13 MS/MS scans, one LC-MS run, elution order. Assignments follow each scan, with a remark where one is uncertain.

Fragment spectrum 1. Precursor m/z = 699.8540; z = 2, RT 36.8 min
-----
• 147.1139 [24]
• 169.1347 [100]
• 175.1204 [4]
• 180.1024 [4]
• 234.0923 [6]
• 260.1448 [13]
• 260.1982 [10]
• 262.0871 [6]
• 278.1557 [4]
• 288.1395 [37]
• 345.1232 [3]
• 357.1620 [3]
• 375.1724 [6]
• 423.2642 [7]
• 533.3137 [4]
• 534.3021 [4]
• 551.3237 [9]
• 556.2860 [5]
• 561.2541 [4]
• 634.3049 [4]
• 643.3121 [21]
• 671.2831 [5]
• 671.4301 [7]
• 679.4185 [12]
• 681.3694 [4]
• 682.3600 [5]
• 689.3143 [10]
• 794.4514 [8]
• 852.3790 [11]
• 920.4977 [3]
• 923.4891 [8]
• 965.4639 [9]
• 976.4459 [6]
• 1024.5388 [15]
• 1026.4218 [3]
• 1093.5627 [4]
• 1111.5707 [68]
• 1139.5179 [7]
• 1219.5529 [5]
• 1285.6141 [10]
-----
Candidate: no reliable match

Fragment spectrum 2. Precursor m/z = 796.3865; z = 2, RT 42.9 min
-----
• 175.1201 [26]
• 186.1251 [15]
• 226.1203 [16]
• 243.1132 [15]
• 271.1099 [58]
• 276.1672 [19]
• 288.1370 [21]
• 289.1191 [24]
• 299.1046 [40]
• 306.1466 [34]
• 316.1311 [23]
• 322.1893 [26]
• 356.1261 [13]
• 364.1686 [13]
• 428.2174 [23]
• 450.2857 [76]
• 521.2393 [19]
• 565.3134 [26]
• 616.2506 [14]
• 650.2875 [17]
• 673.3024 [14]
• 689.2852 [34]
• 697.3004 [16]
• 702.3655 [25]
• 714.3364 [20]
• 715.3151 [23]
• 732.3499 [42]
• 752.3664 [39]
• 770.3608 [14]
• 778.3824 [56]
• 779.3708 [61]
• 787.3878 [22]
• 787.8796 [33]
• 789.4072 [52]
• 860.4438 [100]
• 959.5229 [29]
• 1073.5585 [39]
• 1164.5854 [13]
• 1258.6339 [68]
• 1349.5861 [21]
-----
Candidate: (ac)-QYGQNVASHDFRK
Assignment confidence: 40%
Not ruled out: none
Assignments:
306.1466 a2
316.1311 b2-H2O
450.2857 y3
565.3134 y4
714.3364 b12-H2O^2+
715.3151 b6-NH3
787.3878 p-H2O^2+
787.8796 p-NH3^2+
789.4072 y6
860.4438 y7
1073.5585 y9
1258.6339 y11

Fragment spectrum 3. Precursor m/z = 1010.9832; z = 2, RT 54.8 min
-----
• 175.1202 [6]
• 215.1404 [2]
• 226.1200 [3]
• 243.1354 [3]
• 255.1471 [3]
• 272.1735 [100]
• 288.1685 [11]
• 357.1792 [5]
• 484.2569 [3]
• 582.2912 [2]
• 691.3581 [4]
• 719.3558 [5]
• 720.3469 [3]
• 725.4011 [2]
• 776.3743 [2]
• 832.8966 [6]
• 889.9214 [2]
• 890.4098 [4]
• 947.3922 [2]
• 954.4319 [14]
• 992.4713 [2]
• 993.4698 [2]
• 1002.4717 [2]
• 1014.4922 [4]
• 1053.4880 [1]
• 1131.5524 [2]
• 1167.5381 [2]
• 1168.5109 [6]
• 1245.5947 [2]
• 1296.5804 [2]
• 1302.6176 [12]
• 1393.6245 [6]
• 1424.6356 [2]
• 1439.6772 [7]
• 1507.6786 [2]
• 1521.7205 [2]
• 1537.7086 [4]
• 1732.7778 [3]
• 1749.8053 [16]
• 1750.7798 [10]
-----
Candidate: none found

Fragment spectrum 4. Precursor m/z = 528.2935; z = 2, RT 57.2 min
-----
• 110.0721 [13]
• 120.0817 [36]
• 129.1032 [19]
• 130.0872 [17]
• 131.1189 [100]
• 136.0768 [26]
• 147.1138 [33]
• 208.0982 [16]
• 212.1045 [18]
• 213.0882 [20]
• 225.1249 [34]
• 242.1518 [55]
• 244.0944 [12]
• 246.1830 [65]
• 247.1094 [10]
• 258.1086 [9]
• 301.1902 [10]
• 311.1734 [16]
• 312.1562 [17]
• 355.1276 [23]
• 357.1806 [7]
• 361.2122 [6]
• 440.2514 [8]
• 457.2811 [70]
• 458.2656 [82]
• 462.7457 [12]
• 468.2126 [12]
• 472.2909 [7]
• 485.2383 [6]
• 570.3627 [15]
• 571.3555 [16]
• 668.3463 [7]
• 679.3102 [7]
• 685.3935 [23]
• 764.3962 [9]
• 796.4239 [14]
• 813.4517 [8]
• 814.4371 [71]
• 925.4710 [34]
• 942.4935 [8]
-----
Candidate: LQENLPN(deam)VK
Assignment confidence: 98%
Not ruled out: none
Formula: C46H78N12O16; Monoisotopic mass: 1054.5659 Da; Bond coverage: 8 of 8; From protein: Egg-specific protein (693022, Q17219); Protein's organism: Bombyx mori
Assignments:
129.1032 y1-H2O
130.0872 y1-NH3
147.1138 y1
213.0882 internal PN(deam)
225.1249 b2-NH3
242.1518 b2
244.0944 internal EN
246.1830 y2
258.1086 internal QE
312.1562 internal PN(deam)V
357.1806 internal ENL
361.2122 y3
440.2514 y4-H2O
458.2656 y4
462.7457 y8-H2O^2+
468.2126 b4-NH3
485.2383 b4
571.3555 y5
685.3935 y6
796.4239 y7-H2O
814.4371 y7
925.4710 y8-NH3
942.4935 y8

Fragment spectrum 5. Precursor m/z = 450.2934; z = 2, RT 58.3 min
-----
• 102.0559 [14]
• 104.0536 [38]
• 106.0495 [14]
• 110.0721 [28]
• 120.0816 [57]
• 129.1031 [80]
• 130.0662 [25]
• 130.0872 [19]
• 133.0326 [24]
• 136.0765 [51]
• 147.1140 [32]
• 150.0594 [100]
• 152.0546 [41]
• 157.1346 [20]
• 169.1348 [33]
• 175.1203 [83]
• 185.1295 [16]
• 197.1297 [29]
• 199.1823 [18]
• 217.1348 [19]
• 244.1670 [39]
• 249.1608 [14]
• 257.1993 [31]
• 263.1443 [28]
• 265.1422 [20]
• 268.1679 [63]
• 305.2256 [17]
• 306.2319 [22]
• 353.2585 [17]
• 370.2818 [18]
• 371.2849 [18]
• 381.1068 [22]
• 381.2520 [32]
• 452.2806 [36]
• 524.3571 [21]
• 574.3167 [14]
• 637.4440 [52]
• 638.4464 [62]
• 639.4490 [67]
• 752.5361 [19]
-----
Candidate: KKPVALLM
Assignment confidence: 95%
Not ruled out: none
Formula: C42H78N10O9S; Monoisotopic mass: 898.5674 Da; Bond coverage: 4 of 7; From protein: Egg-specific protein (693022, Q17219); Protein's organism: Bombyx mori
Assignments:
104.0536 imm(M)
150.0594 y1
257.1993 b2
263.1443 y2
524.3571 b5
637.4440 b6

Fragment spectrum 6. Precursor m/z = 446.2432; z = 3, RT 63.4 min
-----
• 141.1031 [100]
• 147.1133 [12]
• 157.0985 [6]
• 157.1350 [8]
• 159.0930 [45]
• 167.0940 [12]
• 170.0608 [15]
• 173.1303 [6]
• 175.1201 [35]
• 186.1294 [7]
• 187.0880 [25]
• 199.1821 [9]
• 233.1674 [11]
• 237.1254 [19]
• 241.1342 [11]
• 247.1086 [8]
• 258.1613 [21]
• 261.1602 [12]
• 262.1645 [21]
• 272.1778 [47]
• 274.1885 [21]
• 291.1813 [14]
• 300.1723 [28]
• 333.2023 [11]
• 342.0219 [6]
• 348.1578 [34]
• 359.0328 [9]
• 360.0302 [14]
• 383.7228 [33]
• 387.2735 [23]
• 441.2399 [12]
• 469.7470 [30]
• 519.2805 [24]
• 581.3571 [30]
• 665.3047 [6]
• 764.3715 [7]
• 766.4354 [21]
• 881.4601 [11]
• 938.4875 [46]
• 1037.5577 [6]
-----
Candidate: LWVGNGEH(cam)IVR
Assignment confidence: 90%
Not ruled out: none
Formula: C60H93N19O16; Monoisotopic mass: 1335.7048 Da; Bond coverage: 7 of 10; From protein: Uncharacterized protein (A0A8R1WFA7); Protein's organism: Bombyx mori
Assignments:
157.0985 internal VG
159.0930 imm(W)
175.1201 y1
272.1778 a2
274.1885 y2
291.1813 y4^2+
300.1723 b2
387.2735 y3
441.2399 y7^2+
469.7470 y8^2+
519.2805 y9^2+
581.3571 y4
881.4601 y7
938.4875 y8
1037.5577 y9

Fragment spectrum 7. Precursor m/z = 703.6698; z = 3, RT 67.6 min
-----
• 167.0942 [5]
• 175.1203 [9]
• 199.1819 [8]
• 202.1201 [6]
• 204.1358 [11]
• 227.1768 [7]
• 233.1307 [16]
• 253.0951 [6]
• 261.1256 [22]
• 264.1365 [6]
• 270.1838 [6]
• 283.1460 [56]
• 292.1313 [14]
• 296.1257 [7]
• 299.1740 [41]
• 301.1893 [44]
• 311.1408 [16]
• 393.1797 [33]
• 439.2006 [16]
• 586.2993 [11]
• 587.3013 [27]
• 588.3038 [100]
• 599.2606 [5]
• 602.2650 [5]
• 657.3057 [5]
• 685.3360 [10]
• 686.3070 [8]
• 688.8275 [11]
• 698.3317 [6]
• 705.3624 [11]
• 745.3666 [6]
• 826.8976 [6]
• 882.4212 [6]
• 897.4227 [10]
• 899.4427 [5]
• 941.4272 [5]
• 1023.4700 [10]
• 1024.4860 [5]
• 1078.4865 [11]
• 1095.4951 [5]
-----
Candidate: no peptide assigned

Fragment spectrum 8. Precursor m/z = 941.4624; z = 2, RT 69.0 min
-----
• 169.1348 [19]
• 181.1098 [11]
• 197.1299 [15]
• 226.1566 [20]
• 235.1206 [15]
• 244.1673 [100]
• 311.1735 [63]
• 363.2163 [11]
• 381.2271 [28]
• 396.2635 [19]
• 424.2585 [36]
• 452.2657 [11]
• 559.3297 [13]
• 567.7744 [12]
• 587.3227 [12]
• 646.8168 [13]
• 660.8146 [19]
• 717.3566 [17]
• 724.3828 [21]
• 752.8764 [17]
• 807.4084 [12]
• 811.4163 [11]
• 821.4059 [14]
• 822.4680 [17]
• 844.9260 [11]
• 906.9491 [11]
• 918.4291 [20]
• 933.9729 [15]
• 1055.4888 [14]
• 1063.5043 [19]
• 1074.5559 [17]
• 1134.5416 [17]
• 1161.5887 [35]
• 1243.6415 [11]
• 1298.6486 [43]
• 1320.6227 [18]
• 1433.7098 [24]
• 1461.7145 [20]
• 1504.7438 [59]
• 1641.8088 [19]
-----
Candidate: APFGMHFK(cam)YGQSGEIR
Assignment confidence: 15%
Not ruled out: APFGMH(cam)FKYGQSGEIR, probability 10%
Localization is not certain.
Assignments, assuming the first: -

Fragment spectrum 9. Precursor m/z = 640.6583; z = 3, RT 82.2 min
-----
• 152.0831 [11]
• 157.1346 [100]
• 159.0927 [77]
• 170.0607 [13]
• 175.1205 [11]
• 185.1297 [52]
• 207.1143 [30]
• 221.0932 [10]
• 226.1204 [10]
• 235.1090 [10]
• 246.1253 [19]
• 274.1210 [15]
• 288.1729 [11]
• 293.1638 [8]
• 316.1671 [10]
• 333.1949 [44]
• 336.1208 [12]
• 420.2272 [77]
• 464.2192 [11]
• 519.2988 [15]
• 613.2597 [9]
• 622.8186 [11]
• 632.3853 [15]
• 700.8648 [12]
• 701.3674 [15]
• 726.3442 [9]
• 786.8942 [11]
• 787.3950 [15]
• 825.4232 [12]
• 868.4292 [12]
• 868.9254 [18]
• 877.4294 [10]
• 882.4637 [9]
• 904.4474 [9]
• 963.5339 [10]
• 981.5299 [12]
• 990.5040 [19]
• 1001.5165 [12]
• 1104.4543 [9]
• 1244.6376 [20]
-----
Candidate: IAYGDGVDKH(ox)TDLVSWK
Assignment confidence: 70%
Not ruled out: none
Assignments:
157.1346 a2
159.0927 imm(W)
185.1297 b2
207.1143 internal AY-CO
221.0932 internal YG
235.1090 internal AY
246.1253 internal SW-CO
274.1210 internal SW
316.1671 y2-NH3
333.1949 y2
336.1208 internal YGD
420.2272 y3
519.2988 y4
622.8186 y10^2+
632.3853 y5
700.8648 y12^2+
701.3674 y12^2+ isotope
786.8942 y14^2+
787.3950 y14^2+ isotope
868.4292 y15^2+
868.9254 y15^2+ isotope
1001.5165 y8
1244.6376 y10

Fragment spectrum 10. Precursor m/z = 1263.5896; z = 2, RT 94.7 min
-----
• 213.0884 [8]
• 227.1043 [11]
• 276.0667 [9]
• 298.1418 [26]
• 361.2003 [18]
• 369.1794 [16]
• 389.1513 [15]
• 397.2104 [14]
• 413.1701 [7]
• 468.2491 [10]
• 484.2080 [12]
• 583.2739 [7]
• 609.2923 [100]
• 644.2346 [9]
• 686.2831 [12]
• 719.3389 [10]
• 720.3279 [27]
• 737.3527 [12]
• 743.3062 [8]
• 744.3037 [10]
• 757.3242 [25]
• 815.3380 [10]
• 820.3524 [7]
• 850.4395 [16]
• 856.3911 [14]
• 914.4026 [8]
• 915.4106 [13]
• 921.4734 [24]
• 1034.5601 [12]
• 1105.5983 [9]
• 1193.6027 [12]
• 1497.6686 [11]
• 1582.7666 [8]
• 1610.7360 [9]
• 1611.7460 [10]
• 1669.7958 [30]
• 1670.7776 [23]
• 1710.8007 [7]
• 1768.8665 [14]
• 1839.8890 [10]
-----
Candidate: LC(cam)DPEAAVSDC(cam)TTALALQPDYSK with an M+1 precursor
Assignment confidence: 99%
Not ruled out: none
Formula: C106H169N27O40S2; Monoisotopic mass: 2524.1462 Da; Bond coverage: 12 of 22; From protein: SGTA homodimerisation domain-containing protein (A0A8R2DLT3); Protein's organism: Bombyx mori
Assignments:
213.0884 internal DP
227.1043 internal PE
276.0667 internal C(cam)D
298.1418 internal PEA
369.1794 internal PEAA
389.1513 b3
397.2104 y3
413.1701 internal DPEA
468.2491 internal PEAAV
609.2923 y5
686.2831 b6
719.3389 y6-H2O
720.3279 y6-NH3
737.3527 y6
757.3242 b7
850.4395 y7
856.3911 b8
921.4734 y8
1034.5601 y9
1105.5983 y10
1582.7666 y14
1669.7958 y15
1768.8665 y16
1839.8890 y17

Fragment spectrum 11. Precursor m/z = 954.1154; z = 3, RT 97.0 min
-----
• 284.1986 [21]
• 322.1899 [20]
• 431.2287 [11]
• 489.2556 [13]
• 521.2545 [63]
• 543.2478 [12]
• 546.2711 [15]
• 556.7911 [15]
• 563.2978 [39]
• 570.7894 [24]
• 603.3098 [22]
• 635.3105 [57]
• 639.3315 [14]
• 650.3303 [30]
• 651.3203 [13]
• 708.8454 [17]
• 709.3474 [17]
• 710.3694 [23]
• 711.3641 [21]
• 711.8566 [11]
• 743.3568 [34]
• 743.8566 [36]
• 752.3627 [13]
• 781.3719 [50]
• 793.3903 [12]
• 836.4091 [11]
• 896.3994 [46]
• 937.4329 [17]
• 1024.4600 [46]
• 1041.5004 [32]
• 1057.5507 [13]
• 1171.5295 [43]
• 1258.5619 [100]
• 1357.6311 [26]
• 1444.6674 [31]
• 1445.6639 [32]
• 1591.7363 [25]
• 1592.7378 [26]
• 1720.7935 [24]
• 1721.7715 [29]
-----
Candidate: AIVM(ox)AHAPD(-h2o)HVEFSVSFQDMSPQYR
Assignment confidence: 80%
Not ruled out: AIVMAH(ox)APD(-h2o)HVEFSVSFQDMSPQYR, probability 5%
Localization is not certain.
Assignments, assuming the first:
284.1986 b3
521.2545 b10^2+
546.2711 y4-NH3
563.2978 y4
570.7894 b11^2+
635.3105 b12^2+
639.3315 b6
650.3303 y5
708.8454 b13^2+
709.3474 b13^2+ isotope
710.3694 b7
743.3568 b14-H2O^2+
743.8566 b14-H2O^2+ isotope
752.3627 b14^2+
781.3719 y6
836.4091 b16-H2O^2+
896.3994 y7
1024.4600 y8
1041.5004 b10
1171.5295 y9
1258.5619 y10
1357.6311 y11
1444.6674 y12
1445.6639 y12 isotope
1591.7363 y13
1592.7378 y13 isotope

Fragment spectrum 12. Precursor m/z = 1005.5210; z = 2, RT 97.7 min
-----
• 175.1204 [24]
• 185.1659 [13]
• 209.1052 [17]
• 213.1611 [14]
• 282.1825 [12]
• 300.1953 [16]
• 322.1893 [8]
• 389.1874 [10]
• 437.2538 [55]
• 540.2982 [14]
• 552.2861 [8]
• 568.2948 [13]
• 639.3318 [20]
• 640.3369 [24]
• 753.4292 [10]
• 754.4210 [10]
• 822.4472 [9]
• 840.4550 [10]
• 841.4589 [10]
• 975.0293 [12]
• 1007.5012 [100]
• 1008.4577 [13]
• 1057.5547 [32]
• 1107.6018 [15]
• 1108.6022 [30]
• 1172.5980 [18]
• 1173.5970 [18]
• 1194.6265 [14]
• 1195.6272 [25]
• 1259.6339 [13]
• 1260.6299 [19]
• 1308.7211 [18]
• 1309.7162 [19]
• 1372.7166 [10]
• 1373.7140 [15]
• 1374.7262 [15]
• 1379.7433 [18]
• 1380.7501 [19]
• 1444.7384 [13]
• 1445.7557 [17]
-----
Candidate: IVSMHALSPIVYM(ox)N(deam)YVR
Assignment confidence: 75%
Not ruled out: IVSMHALSP(ox)IVYMN(deam)YVR, probability 5%
Localization is not certain.
Assignments, assuming the first:
175.1204 y1
185.1659 a2
213.1611 b2
282.1825 b3-H2O
300.1953 b3
322.1893 internal HAL
437.2538 y3
540.2982 a5
552.2861 y4
568.2948 b5
639.3318 b6
1194.6265 y10-CH4SO

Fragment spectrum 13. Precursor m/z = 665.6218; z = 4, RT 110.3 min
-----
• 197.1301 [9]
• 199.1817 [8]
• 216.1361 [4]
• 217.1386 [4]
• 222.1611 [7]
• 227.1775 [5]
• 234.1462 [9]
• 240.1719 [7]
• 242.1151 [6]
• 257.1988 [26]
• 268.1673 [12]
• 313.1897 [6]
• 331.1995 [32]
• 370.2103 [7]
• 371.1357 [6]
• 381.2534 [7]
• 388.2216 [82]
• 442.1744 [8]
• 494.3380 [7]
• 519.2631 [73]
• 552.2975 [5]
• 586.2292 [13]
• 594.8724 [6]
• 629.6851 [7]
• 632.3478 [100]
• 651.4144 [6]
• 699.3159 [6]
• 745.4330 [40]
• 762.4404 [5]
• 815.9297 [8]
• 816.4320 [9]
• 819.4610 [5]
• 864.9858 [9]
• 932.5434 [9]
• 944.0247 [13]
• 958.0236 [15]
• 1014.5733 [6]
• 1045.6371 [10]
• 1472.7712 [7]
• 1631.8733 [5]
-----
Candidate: KKPVALLMHGLLGSAD(-h2o)DWLLMGPSK
Assignment confidence: 15%
Not ruled out: KKPVALLMHGLLGSADD(-h2o)WLLMGPSK, probability 15%; KKPVALLMHGLLGS(-h2o)ADDWLLMGPSK, probability 10%
Localization is not certain.
Assignments, assuming the first:
197.1301 internal PV
199.1817 internal LL-CO
216.1361 y2-H2O
227.1775 internal LL
234.1462 y2
240.1719 b2-NH3
242.1151 internal GPS
257.1988 b2
268.1673 internal PVA
313.1897 y3-H2O
331.1995 y3
370.2103 y4-H2O
381.2534 internal PVAL
388.2216 y4
494.3380 internal PVALL
519.2631 y5
594.8724 b11^2+
632.3478 y6
651.4144 b12^2+
745.4330 y7
864.9858 b17^2+
958.0236 b18^2+
1014.5733 b19^2+

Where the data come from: This sample is of Bombyx mori origin. Sample details: material: whole animal; time: egg, freshly laid (white); stage: egg. Proteins were subjected to digestion with trypsin. Acquisition details: instrument Orbitrap Exploris 480, fragmentation HCD.